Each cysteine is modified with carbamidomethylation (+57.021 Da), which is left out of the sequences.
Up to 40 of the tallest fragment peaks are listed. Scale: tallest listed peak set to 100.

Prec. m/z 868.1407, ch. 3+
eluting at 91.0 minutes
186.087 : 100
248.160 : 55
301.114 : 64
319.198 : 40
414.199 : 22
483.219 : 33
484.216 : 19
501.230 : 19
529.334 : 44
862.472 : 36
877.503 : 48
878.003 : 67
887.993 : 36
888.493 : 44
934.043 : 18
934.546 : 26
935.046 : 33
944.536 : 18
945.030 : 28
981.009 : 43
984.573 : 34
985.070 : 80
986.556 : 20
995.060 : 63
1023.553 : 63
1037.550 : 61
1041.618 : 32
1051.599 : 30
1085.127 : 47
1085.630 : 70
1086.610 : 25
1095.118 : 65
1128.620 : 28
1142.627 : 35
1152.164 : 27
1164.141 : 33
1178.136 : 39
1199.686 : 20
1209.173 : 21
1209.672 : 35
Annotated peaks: none made
Best hit: no reliable match
Precursor neutral mass: 2601.400 Da

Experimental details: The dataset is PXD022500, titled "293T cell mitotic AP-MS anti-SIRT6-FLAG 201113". Sampled organism(s): Homo sapiens. Paclitaxel-arrested 293T cells lysed, anti-FLAG immunoprecipitation, SDS-PAGE, in-gel tryptic digestion; nano-LC C18 120 min gradient, Q Exactive HF-X DDA, ion trap CID MS/MS; Sequest HT/Proteome Discoverer and SAINT scoring. Sample conditions: strain: HEK293T; material: cells; treatment: paclitaxel (mitotic arrest); time: mitosis; medium: DMEM with 10% fetal bovine serum; extract: anti-FLAG immunoprecipitation, in-gel digest. Enzyme: trypsin. Dissociation method: HCD.